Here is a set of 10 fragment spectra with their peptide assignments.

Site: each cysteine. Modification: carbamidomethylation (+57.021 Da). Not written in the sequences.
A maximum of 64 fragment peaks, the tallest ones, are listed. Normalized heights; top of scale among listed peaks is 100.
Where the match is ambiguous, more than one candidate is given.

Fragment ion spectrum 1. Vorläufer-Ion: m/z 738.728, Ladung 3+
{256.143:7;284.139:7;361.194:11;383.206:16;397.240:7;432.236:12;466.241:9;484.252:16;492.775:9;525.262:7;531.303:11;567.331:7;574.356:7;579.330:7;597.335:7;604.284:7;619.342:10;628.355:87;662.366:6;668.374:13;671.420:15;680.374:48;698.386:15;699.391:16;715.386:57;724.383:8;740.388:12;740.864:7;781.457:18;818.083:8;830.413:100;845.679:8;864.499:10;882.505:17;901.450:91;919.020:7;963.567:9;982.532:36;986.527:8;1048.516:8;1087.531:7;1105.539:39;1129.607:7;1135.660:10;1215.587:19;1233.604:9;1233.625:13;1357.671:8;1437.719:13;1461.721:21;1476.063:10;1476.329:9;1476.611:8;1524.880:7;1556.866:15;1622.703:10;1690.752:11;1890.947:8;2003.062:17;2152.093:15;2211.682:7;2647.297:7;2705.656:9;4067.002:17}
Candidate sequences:
- LAPWVTLTVQGFADSPVAWR - almost certain, 99%
Peak annotations: 256.14 int(PW-CO); 284.14 int(PW); 361.19 y2; 383.21 int(PWV); 432.24 y3; 484.25 int(PWVT); 531.30 y4; 567.33 b5; 597.34 int(PWVTL); 628.36 y5; 668.37 b6; 698.39 int(PWVTLT); 715.39 y6; 781.46 b7; 830.41 y7; 864.50 b8-H2O; 882.51 b8; 901.45 y8; 963.57 b9-H2O; 1048.52 y9; 1087.53 y10-H2O; 1105.54 y10; 1215.59 y11-H2O; 1233.60 y11

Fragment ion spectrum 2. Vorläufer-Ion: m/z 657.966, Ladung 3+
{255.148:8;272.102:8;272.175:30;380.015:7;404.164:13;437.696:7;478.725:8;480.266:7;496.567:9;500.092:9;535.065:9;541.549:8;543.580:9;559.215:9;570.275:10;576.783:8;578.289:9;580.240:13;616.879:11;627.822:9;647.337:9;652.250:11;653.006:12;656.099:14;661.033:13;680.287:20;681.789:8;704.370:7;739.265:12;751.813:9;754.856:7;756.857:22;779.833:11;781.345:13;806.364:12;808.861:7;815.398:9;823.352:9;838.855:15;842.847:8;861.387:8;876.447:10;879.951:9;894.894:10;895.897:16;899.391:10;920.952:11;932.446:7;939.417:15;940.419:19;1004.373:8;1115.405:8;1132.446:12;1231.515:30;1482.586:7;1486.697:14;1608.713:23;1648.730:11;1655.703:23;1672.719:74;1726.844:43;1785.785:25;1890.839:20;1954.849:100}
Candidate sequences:
- WLNAQQVQQHCPM[+15.9949]CR - almost certain, 99%
Peak annotations: 272.18 a2; 680.29 y10++; 739.27 y5; 779.83 y12++; 899.39 b14++; 1004.37 y7; 1115.41 y8-NH3; 1132.45 y8; 1231.52 y9; 1608.71 y13-CH4SO; 1655.70 y13-NH3; 1672.72 y13; 1785.79 y14

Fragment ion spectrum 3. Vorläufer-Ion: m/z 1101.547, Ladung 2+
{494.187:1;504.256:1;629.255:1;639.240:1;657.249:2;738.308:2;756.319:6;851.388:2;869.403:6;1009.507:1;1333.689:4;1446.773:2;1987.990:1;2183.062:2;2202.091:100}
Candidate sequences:
- SQYDYVLPQVSFTAVGYHK - highly likely, 90%
Peak annotations: 494.19 b4; 504.26 y4; 629.26 a5; 639.24 b5-H2O; 657.25 b5; 738.31 b6-H2O; 756.32 b6; 851.39 b7-H2O; 869.40 b7; 1009.51 y9; 1333.69 y12; 1446.77 y13; 2202.09 precursor

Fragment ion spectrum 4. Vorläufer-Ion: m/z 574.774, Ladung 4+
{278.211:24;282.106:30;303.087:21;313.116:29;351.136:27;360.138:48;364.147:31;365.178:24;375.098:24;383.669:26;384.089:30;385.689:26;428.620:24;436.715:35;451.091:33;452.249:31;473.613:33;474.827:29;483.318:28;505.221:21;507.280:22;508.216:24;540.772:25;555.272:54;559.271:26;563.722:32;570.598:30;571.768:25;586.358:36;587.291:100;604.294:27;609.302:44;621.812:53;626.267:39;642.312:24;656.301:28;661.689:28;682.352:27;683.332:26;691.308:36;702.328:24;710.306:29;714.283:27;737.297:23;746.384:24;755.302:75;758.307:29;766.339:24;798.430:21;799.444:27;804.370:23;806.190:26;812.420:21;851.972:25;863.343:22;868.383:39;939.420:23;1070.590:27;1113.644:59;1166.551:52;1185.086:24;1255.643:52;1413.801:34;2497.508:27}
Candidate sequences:
- SSLLGFHTHADYVLEM[+15.9949]NM[+15.9949]AK - highly likely, 90%
Peak annotations: 365.18 y3; 626.27 y5; 656.30 b12-H2O++; 691.31 y6-CH4SO; 737.30 y6-H2O; 755.30 y6; 868.38 y7; 939.42 y16-H2O++; 1166.55 b11

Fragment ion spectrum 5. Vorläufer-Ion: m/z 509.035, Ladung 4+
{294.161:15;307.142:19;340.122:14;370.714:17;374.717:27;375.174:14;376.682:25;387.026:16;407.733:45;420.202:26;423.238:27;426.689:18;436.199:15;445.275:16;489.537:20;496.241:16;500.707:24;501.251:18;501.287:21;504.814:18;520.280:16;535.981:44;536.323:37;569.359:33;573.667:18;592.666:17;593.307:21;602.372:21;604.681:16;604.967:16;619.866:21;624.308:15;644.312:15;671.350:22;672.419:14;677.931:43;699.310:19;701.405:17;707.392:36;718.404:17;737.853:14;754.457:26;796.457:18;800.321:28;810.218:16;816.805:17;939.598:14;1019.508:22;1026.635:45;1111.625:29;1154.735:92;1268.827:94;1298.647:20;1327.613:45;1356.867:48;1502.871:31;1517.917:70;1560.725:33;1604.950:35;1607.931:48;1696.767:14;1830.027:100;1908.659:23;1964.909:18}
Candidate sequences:
- WQNSYSIKVILQELRR - highly likely, 90%
Peak annotations: 504.81 y8-H2O++; 569.36 y9-NH3++; 573.67 y14+++; 677.93 y11++; 701.41 y5; 1026.64 y8; 1154.74 y9; 1517.92 y12; 1604.95 y13; 1830.03 y15-NH3

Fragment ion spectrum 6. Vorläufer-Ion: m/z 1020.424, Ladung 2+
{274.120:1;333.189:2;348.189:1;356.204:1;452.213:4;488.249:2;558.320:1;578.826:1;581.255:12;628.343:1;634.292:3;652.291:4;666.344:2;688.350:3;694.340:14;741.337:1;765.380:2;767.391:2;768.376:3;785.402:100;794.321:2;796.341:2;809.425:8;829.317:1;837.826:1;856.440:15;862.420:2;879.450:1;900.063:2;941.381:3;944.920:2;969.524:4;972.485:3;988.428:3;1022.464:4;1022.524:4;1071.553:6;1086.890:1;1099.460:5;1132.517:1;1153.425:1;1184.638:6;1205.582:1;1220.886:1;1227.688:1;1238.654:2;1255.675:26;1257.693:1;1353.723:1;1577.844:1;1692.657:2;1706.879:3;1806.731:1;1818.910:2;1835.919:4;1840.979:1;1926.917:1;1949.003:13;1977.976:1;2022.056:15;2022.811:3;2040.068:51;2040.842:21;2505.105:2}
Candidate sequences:
- SFICASM[+15.9949]QTGFCDWSAR - highly likely, 90%
Peak annotations: 333.19 y3; 348.19 b3; 634.29 y5; 794.32 y6; 837.83 y14-H2O++; 941.38 b8; 988.43 precursor-CH4SO++; 1099.46 b10; 1692.66 y14

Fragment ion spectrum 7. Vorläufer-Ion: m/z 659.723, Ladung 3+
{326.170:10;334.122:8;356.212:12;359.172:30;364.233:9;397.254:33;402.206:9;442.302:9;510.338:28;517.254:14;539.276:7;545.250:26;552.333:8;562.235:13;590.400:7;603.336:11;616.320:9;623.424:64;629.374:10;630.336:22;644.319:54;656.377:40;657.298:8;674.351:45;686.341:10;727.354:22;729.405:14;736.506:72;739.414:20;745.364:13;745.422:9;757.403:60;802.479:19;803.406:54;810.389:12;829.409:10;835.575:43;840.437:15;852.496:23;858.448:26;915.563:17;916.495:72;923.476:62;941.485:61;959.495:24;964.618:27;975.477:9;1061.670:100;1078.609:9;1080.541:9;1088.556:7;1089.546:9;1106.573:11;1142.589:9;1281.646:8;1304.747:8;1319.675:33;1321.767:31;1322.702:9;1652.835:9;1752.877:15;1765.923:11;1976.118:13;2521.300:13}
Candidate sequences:
- KLDLWM[+15.9949]LPEVLIIHLK - almost certain, 99%
Peak annotations: 326.17 int(PEV); 334.12 int(WM[+15.9949]); 364.23 int(IIH); 397.25 y3; 402.21 b6++; 510.34 y4; 562.24 int(DLWM[+15.9949]); 623.42 y5; 656.38 b5; 736.51 y6; 739.41 b6-CH4SO; 803.41 b6; 835.58 y7; 852.50 b7-CH4SO; 916.50 b7; 964.62 y8; 1061.67 y9; 1142.59 b9

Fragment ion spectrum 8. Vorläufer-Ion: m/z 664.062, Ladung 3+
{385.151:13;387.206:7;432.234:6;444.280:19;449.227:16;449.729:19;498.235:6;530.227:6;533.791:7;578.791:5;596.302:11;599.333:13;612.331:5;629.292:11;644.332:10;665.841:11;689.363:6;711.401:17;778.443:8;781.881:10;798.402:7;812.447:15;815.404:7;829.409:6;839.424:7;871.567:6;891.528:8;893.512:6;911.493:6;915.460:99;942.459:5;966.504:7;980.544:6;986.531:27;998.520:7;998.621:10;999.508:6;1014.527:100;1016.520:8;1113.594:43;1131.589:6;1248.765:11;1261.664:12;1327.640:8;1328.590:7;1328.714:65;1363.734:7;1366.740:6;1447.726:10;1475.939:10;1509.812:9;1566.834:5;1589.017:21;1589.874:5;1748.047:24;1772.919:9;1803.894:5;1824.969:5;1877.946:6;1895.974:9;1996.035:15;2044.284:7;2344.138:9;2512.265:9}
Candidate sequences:
- ELCLLLLHQSLLLPSLK - highly likely, 90%
Peak annotations: 385.15 b3-H2O; 444.28 y4; 498.24 b4-H2O; 998.62 y9; 1248.77 y11; 1748.05 y15

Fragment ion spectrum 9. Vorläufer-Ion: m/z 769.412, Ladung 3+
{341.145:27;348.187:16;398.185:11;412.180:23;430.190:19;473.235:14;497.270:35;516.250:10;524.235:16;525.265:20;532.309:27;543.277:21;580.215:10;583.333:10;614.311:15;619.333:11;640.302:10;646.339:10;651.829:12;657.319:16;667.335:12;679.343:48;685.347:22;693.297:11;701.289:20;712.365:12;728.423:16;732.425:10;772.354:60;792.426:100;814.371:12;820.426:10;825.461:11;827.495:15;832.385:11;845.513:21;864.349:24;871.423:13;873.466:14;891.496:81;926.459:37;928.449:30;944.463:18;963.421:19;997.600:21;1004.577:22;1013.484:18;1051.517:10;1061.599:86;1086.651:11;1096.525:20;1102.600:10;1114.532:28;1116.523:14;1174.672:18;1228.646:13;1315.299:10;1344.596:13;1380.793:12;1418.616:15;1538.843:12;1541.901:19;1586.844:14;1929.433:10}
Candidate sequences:
- ETQAINSSLSTLGLVIM[+15.9949]ALSNK - almost certain, 99%
Peak annotations: 341.15 b3-H2O; 348.19 y3; 412.18 b4-H2O; 430.19 b4; 525.27 b5-H2O; 532.31 y5; 543.28 b5; 657.32 b6; 679.34 y6; 792.43 y7; 825.46 y16++; 827.50 y8-CH4SO; 873.47 y17-H2O++; 891.50 y8; 926.46 b9-H2O; 944.46 b9; 997.60 y10-CH4SO; 1004.58 y9; 1013.48 b10-H2O; 1061.60 y10; 1114.53 b11-H2O

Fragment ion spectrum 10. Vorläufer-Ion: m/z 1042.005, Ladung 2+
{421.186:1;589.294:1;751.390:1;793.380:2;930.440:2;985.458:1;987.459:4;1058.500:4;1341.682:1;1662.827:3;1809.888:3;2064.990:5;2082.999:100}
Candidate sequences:
- LCFYGTGLIAGHGFTSPER - almost certain, 99%
Peak annotations: 421.19 b3; 589.29 y5; 793.38 y7; 930.44 y8; 985.46 y18++; 987.46 y9; 1058.50 y10; 1341.68 y13; 1662.83 y16; 1809.89 y17; 2083.00 precursor

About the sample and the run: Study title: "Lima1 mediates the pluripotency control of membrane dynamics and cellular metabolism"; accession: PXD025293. Organism of origin: Mus musculus. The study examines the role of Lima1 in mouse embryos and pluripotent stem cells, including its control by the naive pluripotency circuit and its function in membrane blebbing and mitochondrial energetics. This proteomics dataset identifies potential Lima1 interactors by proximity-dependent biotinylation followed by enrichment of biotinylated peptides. Proximity-biotinylated lysates (1 mg) digested with LysC/trypsin; biotinylated peptides enriched with anti-biotin antibody beads; C18 Stage tips; nanoElute C18 90 min gradient; timsTOF Pro positive mode PASEF. Digest: trypsin. Spectra from timsTOF Pro. The peak lists were processed by MaxQuant, which moves fragments of known charge to their 1+ m/z.